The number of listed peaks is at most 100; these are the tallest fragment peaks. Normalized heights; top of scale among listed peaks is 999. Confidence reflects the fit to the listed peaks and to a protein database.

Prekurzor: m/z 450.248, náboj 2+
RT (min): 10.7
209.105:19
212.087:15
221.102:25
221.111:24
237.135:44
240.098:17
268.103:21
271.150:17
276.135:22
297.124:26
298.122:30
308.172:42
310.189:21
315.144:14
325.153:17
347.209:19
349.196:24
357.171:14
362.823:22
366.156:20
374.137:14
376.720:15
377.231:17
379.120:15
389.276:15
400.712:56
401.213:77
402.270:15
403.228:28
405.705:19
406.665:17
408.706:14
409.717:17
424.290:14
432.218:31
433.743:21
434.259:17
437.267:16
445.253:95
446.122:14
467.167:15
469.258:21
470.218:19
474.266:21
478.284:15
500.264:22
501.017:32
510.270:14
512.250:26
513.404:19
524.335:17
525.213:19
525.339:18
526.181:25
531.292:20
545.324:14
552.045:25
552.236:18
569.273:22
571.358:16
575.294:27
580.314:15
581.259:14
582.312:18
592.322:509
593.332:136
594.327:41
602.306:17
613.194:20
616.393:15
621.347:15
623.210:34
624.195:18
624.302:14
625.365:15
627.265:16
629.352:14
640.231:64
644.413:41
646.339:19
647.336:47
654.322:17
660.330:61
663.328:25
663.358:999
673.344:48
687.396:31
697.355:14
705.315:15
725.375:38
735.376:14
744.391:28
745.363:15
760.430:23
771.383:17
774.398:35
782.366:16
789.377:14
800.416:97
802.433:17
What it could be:
1. VHAFGVNR	probable, 95%
Molecular formula: C40H62N14O10
Bond coverage: 5 of 7
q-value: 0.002
Residues the ladder does not order: G5-N7
Annotated peaks: 209.105 -> int(HA), 237.135 -> b(2), 271.150 -> y(2)-18, 276.135 -> int(AFG), 308.172 -> b(3), 400.712 -> y(7)(2+), 445.253 -> y(4), 575.294 -> y(5)-17, 592.322 -> y(5), 663.358 -> y(6), 725.375 -> b(7), 800.416 -> y(7)

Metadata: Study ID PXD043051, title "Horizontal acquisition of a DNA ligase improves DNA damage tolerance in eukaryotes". Sample source (organism): Adineta vaga. Sample conditions: material: whole animal soluble protein extract. The proteins were cleaved with trypsin. Which instrument? timsTOF Pro.